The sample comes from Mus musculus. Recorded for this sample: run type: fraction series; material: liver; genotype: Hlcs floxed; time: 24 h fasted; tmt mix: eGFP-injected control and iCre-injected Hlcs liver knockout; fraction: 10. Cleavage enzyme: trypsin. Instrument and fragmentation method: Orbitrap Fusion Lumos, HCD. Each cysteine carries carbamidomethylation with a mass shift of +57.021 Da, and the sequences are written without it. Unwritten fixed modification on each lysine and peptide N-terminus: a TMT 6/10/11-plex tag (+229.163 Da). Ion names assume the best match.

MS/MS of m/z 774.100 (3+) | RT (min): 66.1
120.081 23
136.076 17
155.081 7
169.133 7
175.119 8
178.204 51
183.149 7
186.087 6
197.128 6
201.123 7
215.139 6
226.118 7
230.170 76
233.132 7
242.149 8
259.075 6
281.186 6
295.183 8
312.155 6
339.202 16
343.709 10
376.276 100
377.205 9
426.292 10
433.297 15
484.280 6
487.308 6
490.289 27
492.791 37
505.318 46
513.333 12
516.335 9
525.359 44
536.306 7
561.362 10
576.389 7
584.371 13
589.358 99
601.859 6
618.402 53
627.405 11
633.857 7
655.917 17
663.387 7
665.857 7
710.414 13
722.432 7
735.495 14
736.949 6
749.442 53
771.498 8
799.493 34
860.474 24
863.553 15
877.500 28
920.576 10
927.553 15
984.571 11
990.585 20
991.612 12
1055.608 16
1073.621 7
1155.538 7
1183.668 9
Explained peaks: 169.133 int VP-CO, 186.087 int QG, 197.128 int VP, 230.170 cleaved tag, 242.149 int LQ, 339.202 int PLQ, 376.276 y1, 377.205 b1, 426.292 b2-CH4SO, 487.308 y2-H2O, 490.289 b2, 505.318 y2, 525.359 b3-CH4SO, 561.362 a3, 589.358 b3, 618.402 y3, 735.495 b5-CH4SO, 749.442 y4, 771.498 a5, 799.493 b5, 860.474 y5-NH3, 863.553 b6-CH4SO, 877.500 y5, 920.576 b7-CH4SO, 927.553 b6, 984.571 b7, 990.585 y6, 991.612 b8-CH4SO, 1055.608 b8, 1073.621 y7-CH4SO, 1183.668 b9
First choice: M(ox)IVPLQGAQM(ox)LQMLEK, 99%
PTMs: oxidation on M1 and oxidation on M10
Chemical formula: C96[13C]8H180N22[15N]2O28S3
Monoisotopic mass: 2319.2770 Da
Explained intensity: 68%
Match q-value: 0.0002
Protein match: Glycine N-acyltransferase (Glyat, Q91XE0)
Residues: 1-16
Taxon: Mus musculus
Observed mass: 2319.278 Da